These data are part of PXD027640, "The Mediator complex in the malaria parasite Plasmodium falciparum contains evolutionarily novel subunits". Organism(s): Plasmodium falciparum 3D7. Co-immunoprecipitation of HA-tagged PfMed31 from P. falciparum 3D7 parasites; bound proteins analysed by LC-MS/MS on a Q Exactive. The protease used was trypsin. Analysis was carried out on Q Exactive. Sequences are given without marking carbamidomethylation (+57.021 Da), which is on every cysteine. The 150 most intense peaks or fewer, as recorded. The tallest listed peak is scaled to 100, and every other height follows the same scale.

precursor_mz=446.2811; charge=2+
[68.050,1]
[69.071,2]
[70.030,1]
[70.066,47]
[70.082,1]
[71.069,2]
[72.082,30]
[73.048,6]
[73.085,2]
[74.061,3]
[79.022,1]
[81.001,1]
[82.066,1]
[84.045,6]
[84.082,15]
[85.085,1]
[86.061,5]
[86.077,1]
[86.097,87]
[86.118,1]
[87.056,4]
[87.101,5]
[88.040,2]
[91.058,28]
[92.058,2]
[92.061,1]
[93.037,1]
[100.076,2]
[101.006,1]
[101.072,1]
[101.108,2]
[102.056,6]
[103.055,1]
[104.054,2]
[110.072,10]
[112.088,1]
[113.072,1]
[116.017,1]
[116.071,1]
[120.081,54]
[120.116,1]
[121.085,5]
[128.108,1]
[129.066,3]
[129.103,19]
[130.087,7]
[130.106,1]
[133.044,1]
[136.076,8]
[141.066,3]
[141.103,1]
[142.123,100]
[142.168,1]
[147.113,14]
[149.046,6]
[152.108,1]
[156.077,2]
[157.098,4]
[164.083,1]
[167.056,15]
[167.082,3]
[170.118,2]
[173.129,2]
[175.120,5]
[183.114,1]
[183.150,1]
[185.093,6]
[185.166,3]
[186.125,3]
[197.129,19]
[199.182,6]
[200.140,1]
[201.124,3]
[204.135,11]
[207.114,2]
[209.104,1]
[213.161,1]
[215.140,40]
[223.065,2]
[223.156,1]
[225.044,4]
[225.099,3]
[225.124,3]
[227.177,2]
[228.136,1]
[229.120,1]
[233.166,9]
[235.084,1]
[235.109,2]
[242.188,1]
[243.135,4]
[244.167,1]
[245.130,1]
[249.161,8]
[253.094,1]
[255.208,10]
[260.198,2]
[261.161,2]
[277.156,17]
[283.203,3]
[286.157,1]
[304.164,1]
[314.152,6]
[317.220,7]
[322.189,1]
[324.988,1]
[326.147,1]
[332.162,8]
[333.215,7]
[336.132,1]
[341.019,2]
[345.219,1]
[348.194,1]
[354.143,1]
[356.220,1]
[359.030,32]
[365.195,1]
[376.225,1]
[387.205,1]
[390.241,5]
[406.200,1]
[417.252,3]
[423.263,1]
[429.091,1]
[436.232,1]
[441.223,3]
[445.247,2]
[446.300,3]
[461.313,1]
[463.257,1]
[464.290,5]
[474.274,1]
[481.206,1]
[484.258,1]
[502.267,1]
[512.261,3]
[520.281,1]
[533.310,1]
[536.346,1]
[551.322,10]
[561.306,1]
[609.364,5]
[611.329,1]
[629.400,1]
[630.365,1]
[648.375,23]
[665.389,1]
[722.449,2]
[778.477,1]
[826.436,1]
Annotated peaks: y1 +K at 147.113 | y2 +I at 260.198 | y3 +Y at 423.263 | y4 +I at 536.346 | y5 +E at 665.389 | y6 +L at 778.477 | b2 +IL at 227.177 | b3 +E at 356.220 | y1-H2O at 129.103 | y1-NH3 at 130.087 | y2-H2O at 242.188 | a2 at 199.182 | immonium E-H2O at 84.045 | immonium K-NH3 at 84.082 | immonium L/I at 86.097 | immonium K at 101.108 | immonium E at 102.056 | immonium Y at 136.076 | immonium K-NH3 M+1 at 85.085 | immonium L/I M+1 at 87.101 | y1-H2O M+1 at 130.106
Candidates:
- ILEIYIK (confidence 20%)
- IIEIYLK (confidence 20%)
- ILEIYLK (confidence 20%)
- LLELYIK (confidence 20%)
Mass alone cannot separate the I and L versions.
Observed mass: 890.548 Da